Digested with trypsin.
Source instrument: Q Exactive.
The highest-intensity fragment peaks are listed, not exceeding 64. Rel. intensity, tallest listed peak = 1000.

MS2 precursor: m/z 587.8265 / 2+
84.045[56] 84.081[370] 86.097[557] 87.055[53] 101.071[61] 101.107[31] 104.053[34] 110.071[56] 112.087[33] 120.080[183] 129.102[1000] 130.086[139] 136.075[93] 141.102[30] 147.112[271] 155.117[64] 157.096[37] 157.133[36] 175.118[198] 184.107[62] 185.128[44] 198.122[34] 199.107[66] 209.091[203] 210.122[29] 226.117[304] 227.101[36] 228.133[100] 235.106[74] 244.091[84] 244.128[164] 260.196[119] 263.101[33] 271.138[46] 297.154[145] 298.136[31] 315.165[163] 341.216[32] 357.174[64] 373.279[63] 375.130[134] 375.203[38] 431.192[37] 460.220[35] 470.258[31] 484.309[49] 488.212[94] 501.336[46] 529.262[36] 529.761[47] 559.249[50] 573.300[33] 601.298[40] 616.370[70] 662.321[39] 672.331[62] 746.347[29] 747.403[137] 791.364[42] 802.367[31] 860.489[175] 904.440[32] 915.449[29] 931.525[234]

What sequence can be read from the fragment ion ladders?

The precursor ion at m/z 587.8265 carries charge 2+, so its neutral mass is 1173.638 Da.

Reading from the C-terminal end, the y series starts at water plus a proton (19.018):
y1 147.112: +128.094 = K
y2 260.196: +113.084 = L/I
y3 373.279: +113.083 = L/I
y4 501.336: +128.057 = Q
y5 616.370: +115.034 = D
y6 747.403: +131.033 = M
y7 860.489: +113.086 = L/I
y8 931.525: +71.036 = A
Intact peptide (MH+) less the final y ion: 243.12 = a gap that could be D + K, or G + W, or R + S

In the b series, reading runs from the N-terminus and begins at a proton (1.007):
b2 244.128: +243.121 = a gap that could be D + K, or G + W, or R + S
b3 315.165: +71.037 = A
b(n) 802.367: +487.202 = residues not identified by this step
b(n) 915.449: +113.082 = L/I
(MH+ - H2O) less the final b ion: 241.19 = a gap that could be K + L/I

That gives [243.121 Da]ALMDQLLK; these steps do not settle the rest. Leu and Ile weigh the same, so both are written L.

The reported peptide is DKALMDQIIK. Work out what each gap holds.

DK accounts for the 243.121 gap (calc. 243.122).
Whole peptide: calculated 1173.643 Da, measured 1173.638.

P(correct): 0.99
Annotation: y1 (147.11); y2 (260.20); y3 (373.28); y4 (501.34); y5 (616.37); y6 (747.40); y7 (860.49); y8 (931.53); b2 (244.13); b3 (315.17); b7 (802.37); b8 (915.45); y1-H2O (129.10); y1-NH3 (130.09); y4-NH3 (484.31); b2-H2O (226.12); b2-NH3 (227.10); b3-H2O (297.15); b3-NH3 (298.14); b5-H2O++ (271.14); int. AL-CO (157.13); int. AL (185.13); int. DQ (244.09); int. DQI (357.17); int. MDQ (375.13); int. ALMD (431.19); int. DQII (470.26); int. LMDQ (488.21); Q-NH3 immonium (84.05); K-NH3 immonium (84.08); L/I immonium (86.10); Q immonium (101.07); K immonium (101.11); M immonium (104.05)